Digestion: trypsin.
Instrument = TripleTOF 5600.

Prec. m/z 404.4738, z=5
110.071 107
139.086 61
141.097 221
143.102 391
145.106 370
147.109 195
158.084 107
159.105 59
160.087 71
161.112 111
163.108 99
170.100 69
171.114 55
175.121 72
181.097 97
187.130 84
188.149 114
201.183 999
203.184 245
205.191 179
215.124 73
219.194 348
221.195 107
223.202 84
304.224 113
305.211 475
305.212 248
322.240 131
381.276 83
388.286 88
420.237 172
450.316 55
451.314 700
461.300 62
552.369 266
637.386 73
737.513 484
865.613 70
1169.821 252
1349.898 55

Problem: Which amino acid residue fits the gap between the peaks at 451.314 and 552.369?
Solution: The observed gap, 101.055, agrees with the residue mass of threonine (T), 101.048.

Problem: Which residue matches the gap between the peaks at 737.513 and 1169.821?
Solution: The separation is 432.308, consistent with lysine (K) with an iTRAQ 8-plex tag at residue mass 432.300.

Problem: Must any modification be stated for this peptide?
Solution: Yes. Modification list: an iTRAQ 8-plex tag on the N-terminus, an iTRAQ 8-plex tag on K1, an iTRAQ 8-plex tag on K2 and an iTRAQ 8-plex tag on K7.

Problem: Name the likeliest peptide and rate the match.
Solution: [iTRAQ8plex]-K[iTRAQ8plex]K[iTRAQ8plex]PTVTK[iTRAQ8plex] (0.95)

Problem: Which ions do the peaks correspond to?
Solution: {"y1+": 451.314, "b1+": 737.513, "y2+": 552.369, "b2+": 1169.821, "whole tag": 305.212, "b4-H2O+": 1349.898}